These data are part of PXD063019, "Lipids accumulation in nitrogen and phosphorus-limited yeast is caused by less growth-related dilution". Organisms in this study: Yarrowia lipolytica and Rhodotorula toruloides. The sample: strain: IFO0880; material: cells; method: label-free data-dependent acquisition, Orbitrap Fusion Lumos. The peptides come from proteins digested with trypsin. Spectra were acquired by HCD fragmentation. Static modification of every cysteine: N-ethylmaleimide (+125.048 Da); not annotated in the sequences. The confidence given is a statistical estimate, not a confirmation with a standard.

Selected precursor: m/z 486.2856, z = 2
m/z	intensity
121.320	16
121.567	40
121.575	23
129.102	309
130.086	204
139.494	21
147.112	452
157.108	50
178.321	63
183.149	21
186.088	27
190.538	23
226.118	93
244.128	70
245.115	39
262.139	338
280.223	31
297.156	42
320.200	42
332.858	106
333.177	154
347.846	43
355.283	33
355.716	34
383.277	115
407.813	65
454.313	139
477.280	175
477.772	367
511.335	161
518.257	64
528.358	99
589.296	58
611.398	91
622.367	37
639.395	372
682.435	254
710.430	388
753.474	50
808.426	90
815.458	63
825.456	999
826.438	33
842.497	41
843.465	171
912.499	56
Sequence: RLIAGQADK (confident)
Modified residues: none
Chemical formula: C41H74N14O13
Calculated monoisotopic mass: 970.5560 Da
Precursor mass error: +0.7 ppm
Matched intensity: 82%
Bond coverage: 7 of 8
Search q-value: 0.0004
Residues whose order the peaks leave open: none
Identified fragments: 147.112 -> y1; 262.139 -> y2; 333.177 -> y3; 518.257 -> y5; 589.296 -> y6; 815.458 -> y8; 383.277 -> b3; 454.313 -> b4; 511.335 -> b5; 639.395 -> b6; 320.200 -> b6^2; 710.430 -> b7; 355.716 -> b7^2; 825.456 -> b8; 129.102 -> y1-18; 130.086 -> y1-17; 244.128 -> y2-18; 245.115 -> y2-17; 622.367 -> b6-17; 808.426 -> b8-17; 355.283 -> a3; 611.398 -> a6; 682.435 -> a7; 477.280 -> p-18^2; 477.772 -> p-17^2; 186.088 -> GQ internal